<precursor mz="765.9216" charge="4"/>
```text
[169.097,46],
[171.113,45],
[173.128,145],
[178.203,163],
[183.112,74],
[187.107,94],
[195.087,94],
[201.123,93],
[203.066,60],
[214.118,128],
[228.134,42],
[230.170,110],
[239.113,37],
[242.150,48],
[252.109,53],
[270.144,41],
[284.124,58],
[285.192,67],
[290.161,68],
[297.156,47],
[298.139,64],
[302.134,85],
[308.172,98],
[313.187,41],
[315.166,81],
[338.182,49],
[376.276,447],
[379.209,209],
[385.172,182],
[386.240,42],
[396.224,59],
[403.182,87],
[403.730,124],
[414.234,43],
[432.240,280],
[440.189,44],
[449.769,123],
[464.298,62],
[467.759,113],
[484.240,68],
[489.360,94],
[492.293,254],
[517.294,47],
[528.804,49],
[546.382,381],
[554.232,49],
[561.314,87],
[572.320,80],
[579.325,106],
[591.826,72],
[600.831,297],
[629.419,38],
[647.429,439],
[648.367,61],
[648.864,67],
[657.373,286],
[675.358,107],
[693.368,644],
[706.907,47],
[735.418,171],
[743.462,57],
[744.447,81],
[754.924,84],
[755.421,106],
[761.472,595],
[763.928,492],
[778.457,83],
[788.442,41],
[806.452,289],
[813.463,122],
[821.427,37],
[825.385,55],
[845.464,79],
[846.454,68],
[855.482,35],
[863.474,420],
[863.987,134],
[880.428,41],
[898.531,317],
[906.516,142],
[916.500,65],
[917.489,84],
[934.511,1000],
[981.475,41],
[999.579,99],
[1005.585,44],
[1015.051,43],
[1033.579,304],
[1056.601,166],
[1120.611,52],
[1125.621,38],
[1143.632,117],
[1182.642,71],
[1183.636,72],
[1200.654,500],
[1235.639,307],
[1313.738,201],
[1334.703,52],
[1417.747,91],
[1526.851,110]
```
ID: HGLALSNLGAVSDVTVGGVIGSGTHNTGIK(tmt)
Confidence: firm
Modified residues: a TMT 6/10/11-plex tag on K30
Monoisotopic mass: 3059.6567 Da
Bond coverage: 28 of 29
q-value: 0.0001
Precursor neutral mass: 3059.657 Da
Explained peaks:
- 376.276: y1+
- 489.360: y2+
- 546.382: y3+
- 647.429: y4+
- 761.472: y5+
- 898.531: y6+
- 449.769: y6++
- 999.579: y7+
- 1056.601: y8+
- 528.804: y8++
- 1143.632: y9+
- 572.320: y9++
- 1200.654: y10+
- 600.831: y10++
- 1313.738: y11+
- 657.373: y11++
- 706.907: y12++
- 735.418: y13++
- 1526.851: y14+
- 763.928: y14++
- 813.463: y15++
- 863.987: y16++
- 195.087: b2+
- 308.172: b3+
- 379.209: b4+
- 492.293: b5+
- 579.325: b6+
- 693.368: b7+
- 806.452: b8+
- 403.730: b8++
- 863.474: b9+
- 432.240: b9++
- 934.511: b10+
- 467.759: b10++
- 1033.579: b11+
- 517.294: b11++
- 1120.611: b12+
- 1235.639: b13+
- 1334.703: b14+
- 629.419: y4-H2O+
- 743.462: y5-H2O+
- 744.447: y5-NH3+
- 1125.621: y9-H2O+
- 1182.642: y10-H2O+
- 1183.636: y10-NH3+
- 591.826: y10-H2O++
- 648.367: y11-H2O++
- 648.864: y11-NH3++
- 754.924: y14-H2O++
- 755.421: y14-NH3++
- 561.314: b6-H2O+
- 675.358: b7-H2O+
- 338.182: b7-H2O++
- 788.442: b8-H2O+
- 845.464: b9-H2O+
- 846.454: b9-NH3+
- 916.500: b10-H2O+
- 917.489: b10-NH3+
- 1417.747: b15-H2O+
- 464.298: a5+
- 778.457: a8+
- 906.516: a10+
- 1005.585: a11+
- 169.097: int. VS-H2O
- 171.113: int. GL
- 173.128: int. LS-CO
- 183.112: int. LS-H2O
- 187.107: int. VS
- 201.123: int. LS
- 203.066: int. SD
- 214.118: int. VGG
- 228.134: int. NL
- 239.113: int. TH
- 242.150: int. GLA
- 252.109: int. HN
- 284.124: int. VSD-H2O
- 297.156: int. LSN-H2O
- 302.134: int. VSD
- 313.187: int. VGGV
- 315.166: int. LSN
- 403.182: int. SDVT
- 230.170: cleaved tag

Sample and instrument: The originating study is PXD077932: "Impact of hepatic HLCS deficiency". The sample analysed here came from Mus musculus. Conditions of this sample: run type: fraction series; material: liver; genotype: Hlcs floxed; time: 24 h fasted; tmt mix: eGFP-injected control and iCre-injected Hlcs liver knockout; fraction: 5. The enzyme used for digestion was trypsin. Setup: Orbitrap Fusion Lumos, HCD.